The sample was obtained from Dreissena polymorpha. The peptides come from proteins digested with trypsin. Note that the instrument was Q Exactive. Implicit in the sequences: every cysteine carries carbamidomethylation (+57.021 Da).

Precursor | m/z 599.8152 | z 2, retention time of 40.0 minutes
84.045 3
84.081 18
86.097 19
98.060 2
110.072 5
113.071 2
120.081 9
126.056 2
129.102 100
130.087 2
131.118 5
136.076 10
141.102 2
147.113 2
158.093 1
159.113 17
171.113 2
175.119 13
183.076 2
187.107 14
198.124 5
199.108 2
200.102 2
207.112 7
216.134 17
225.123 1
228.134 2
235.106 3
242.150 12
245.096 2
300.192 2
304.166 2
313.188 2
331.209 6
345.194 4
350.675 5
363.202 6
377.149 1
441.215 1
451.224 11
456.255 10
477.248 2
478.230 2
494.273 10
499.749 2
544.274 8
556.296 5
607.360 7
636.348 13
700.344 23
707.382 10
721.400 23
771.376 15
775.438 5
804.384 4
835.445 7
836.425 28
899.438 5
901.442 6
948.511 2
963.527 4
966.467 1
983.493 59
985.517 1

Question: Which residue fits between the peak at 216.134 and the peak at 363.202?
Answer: That is a gap of 147.068, so it matches phenylalanine (F) (residue mass 147.068).

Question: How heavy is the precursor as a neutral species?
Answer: With 1.00728 as the proton mass, (m/z − 1.00728) × 2 = 1197.616 Da.

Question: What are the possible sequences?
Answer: SKFDNLYGVR, high, 99%

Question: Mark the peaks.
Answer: y(1) 175.119 | y(3) 331.209 | y(4) 494.273 | y(5) 607.360 | y(6) 721.400 | y(7) 836.425 | y(8) 983.493 | y(9)²⁺ 556.296 | b(2) 216.134 | b(3) 363.202 | b(4) 478.230 | y(1)-NH3 158.093 | y(4)-NH3 477.248 | y(8)-NH3 966.467 | b(2)-H2O 198.124 | b(2)-NH3 199.108 | b(3)-H2O 345.194 | imm. K-NH3 84.081 | imm. L/I 86.097 | imm. F 120.081 | imm. Y 136.076
Likely co-fragmented peptide: SVLQAPM[+15.9949]PPSR (2+, m/z 599.82): b(2) 187.107 | b(3) 300.192 | y(4) 456.255 | y(6) 700.344 | y(7) 771.376 | y(8) 899.438